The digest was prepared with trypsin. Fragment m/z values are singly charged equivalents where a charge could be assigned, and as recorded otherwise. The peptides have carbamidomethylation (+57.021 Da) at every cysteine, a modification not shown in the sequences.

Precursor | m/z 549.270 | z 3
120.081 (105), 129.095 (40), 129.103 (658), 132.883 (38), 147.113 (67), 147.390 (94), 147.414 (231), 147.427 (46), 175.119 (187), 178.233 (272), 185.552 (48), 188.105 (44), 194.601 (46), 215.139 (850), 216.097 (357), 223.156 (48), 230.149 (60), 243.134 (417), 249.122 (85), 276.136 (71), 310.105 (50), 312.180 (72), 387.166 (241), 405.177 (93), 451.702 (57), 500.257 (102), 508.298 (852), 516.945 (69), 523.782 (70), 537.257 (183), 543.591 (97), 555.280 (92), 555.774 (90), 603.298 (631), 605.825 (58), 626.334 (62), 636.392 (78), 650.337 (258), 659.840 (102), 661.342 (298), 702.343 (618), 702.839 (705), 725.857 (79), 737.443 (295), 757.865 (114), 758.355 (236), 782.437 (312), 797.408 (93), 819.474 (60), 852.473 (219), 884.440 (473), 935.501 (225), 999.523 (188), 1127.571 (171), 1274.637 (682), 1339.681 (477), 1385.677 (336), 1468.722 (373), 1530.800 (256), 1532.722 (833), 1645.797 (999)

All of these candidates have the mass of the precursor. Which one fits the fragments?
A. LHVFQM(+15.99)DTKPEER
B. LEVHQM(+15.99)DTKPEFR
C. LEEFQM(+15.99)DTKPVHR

Select C (LEEFQM(+15.99)DTKPVHR).

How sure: 0.99
Annotated peaks: 120.081 -> immonium F; 175.119 -> y1; 215.139 -> a2; 230.149 -> internal-TK; 243.134 -> b2; 276.136 -> internal-FQ; 312.180 -> y2; 387.166 -> internal-EFQ-H2O; 405.177 -> internal-EFQ; 500.257 -> y8^2+; 508.298 -> y4; 543.591 -> parent-NH3^3+; 555.280 -> y9-H2O^2+; 555.774 -> y9-NH3^2+; 636.392 -> y5; 702.343 -> y11^2+; 702.839 -> y11^2+ M+1; 737.443 -> y6; 757.865 -> y12-H2O^2+; 758.355 -> y12-NH3^2+; 852.473 -> y7; 1127.571 -> y9; 1274.637 -> y10; 1339.681 -> y11-CH4SO; 1385.677 -> y11-H2O; 1468.722 -> y12-CH4SO; 1532.722 -> y12; 1645.797 -> parent